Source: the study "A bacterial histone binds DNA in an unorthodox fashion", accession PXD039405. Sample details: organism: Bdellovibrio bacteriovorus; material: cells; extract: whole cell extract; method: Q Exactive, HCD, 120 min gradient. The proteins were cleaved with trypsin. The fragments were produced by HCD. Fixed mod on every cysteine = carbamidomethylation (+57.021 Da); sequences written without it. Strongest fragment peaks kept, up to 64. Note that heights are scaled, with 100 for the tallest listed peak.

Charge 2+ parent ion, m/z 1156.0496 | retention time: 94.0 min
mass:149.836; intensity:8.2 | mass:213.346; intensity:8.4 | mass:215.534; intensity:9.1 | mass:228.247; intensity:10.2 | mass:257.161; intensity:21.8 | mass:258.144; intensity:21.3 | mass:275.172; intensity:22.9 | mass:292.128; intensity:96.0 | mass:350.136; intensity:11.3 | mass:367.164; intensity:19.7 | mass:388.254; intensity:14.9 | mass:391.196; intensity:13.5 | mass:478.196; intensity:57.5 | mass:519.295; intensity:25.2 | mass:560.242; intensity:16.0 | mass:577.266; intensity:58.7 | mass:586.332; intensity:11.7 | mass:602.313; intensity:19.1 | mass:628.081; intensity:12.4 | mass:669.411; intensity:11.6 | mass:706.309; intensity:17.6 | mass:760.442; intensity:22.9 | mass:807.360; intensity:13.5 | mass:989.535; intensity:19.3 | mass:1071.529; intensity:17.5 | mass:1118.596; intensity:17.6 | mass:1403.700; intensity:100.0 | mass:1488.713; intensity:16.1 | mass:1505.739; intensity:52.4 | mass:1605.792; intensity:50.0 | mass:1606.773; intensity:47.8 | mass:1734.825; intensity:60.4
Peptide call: ADYQVETTGNNETQLQMIQK [0.99]
PTMs: none; Chemical formula: C96H155N27O37S; Error: +2.1 ppm; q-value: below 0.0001; Source protein: Putative N-acetylneuraminic acid synthetase (neuB, Q6MMF1); Protein positions: 52-71; Observed mass: 2310.085 Da
Matched peaks: 1403.700 (y12); 292.128 (int. YQ); 1734.825 (y15); 577.266 (b5); 478.196 (b4); 1605.792 (y14); 519.295 (y4); 760.442 (y6); 275.172 (y2); 257.161 (y2-H2O); 258.144 (y2-NH3); 989.535 (y8); 706.309 (b6); 1118.596 (y9); 560.242 (b5-NH3); 388.254 (y3); 391.196 (int. YQV); 807.360 (b7); 350.136 (b3)